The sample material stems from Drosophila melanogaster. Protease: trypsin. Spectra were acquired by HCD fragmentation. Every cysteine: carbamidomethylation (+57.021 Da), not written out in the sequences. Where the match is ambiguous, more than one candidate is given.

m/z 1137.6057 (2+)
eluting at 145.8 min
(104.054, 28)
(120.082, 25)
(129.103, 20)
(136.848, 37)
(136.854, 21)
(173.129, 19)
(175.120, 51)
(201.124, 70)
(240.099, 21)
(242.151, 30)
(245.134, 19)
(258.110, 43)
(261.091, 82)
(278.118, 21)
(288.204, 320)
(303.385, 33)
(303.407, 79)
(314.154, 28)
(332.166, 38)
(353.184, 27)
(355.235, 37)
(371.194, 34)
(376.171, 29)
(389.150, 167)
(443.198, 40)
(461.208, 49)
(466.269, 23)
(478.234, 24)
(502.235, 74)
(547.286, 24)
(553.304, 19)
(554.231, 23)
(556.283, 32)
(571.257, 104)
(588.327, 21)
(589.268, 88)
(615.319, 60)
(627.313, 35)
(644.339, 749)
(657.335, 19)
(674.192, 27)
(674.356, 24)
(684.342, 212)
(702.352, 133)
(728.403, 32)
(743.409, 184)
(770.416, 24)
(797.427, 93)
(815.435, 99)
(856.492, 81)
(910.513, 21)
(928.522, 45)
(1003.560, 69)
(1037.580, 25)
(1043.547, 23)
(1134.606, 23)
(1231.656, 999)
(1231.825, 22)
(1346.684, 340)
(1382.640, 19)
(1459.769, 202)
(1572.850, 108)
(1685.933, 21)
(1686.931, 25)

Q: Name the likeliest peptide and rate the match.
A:
1) SIMEQLLLDPMFIVPGSDIR (99%)

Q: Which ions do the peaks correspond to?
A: y_1 (175.12); y_2 (288.20); y_5 (547.29); y_6 (644.34); y_7 (743.41); y_8 (856.49); y_9 (1003.56); y_10 (1134.61); y_11 (1231.66); y_12 (1346.68); y_13 (1459.77); y_14 (1572.85); y_15 (1685.93); b_2 (201.12); b_3 (332.17); b_4 (461.21); b_5 (589.27); b_6 (702.35); b_7 (815.44); b_8 (928.52); b_9 (1043.55); y_6-NH3 (627.31); b_3-H2O (314.15); b_4-H2O (443.20); b_5-H2O (571.26); b_6-H2O (684.34); b_7-H2O (797.43); b_8-H2O (910.51); a_2 (173.13); a_6 (674.36); int. EQ-H2O (240.10); int. QL (242.15); int. IM (245.13); int. EQ (258.11); int. ME (261.09); int. EQL-H2O (353.18); int. QLL (355.24); int. EQL (371.19); int. PMF (376.17); int. MEQ (389.15); int. IMEQ (502.24); int. PMFIV (588.33); M immonium (104.05); F immonium (120.08); y_15 isotope (1686.93)